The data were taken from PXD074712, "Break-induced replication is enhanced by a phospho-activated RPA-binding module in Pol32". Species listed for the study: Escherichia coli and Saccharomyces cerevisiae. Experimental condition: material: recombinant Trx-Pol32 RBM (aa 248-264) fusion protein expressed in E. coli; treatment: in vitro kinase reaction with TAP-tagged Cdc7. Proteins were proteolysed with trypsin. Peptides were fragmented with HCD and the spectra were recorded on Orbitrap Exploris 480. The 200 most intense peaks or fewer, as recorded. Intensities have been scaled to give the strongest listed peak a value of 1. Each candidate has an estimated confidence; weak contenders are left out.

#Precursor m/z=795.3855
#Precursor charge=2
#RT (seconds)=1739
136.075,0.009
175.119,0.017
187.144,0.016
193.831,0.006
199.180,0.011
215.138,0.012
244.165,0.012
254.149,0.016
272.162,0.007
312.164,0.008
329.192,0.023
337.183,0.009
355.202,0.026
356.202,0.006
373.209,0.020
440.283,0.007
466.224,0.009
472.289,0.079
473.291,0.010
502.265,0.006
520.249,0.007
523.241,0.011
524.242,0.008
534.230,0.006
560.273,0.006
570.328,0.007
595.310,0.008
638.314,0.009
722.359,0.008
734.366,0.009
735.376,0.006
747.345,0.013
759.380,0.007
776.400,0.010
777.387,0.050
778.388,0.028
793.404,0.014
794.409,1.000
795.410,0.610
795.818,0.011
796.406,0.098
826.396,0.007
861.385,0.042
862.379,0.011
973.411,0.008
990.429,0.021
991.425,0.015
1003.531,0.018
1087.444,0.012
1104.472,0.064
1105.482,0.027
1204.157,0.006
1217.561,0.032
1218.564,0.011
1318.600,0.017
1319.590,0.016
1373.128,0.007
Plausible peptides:
#1 ASLTLNENC[Carbamidomethyl]DPTVR | 99%
Calculated mass: 1588.7515 Da; Share of listed intensity explained: 19%; Bond coverage: 8 of 13; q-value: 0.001; Observed mass: 1588.756 Da; Termini: one end was not made by the enzyme; Order not fixed by the main ion series: A1-L3, C9-D10, P11-V13
Fragment assignments:
175.119 → y1
187.144 → int LT-CO
215.138 → int LT
244.165 → a3
254.149 → b3-H2O
272.162 → b3
355.202 → b4-H2O
356.202 → b4-H2O iso1
373.209 → b4
472.289 → y4
473.291 → y4 iso1
747.345 → y6
826.396 → b8-NH3
861.385 → y7
973.411 → y8-NH3
990.429 → y8
991.425 → y8 iso1
1087.444 → y9-NH3
1104.472 → y9
1105.482 → y9 iso1
1217.561 → y10
1218.564 → y10 iso1
1318.600 → y11